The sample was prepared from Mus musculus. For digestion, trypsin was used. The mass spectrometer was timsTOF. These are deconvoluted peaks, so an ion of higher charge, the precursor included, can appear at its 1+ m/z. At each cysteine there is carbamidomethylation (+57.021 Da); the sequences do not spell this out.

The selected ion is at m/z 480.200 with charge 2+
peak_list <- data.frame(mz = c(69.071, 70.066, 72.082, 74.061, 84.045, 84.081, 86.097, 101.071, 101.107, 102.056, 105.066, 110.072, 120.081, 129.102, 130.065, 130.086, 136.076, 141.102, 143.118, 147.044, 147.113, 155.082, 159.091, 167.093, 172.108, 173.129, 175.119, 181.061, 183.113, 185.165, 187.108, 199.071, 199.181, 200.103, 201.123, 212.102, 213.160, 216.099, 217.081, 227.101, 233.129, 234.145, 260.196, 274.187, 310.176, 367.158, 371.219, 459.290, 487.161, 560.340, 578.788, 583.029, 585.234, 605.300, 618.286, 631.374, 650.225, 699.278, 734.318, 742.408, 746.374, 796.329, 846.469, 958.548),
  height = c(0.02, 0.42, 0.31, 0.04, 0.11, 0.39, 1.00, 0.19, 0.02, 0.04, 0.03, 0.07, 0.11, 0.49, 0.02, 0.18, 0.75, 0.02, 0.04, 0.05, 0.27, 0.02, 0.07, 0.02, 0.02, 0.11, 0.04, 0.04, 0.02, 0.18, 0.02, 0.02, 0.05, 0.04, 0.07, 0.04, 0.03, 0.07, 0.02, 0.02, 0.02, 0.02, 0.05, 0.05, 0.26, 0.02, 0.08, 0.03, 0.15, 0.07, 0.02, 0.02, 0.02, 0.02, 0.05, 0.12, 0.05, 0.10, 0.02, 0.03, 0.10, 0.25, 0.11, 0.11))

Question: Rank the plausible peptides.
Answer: YPNCDYK
Match probability: 0.99

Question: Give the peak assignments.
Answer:
immonium P	70.066
immonium K-NH3	84.081
immonium K	101.107
y1-H2O	129.102
y1-NH3	130.086
immonium Y	136.076
y1	147.113
a2	233.129
y2	310.176
internal PNCD	487.161
y4	585.234
b5	650.225
y5	699.278
y6	796.329

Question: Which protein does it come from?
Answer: Ribonuclease pancreatic (Rnase1, P00683), residues 117 to 123 (not unique: other genes encoding it, 1).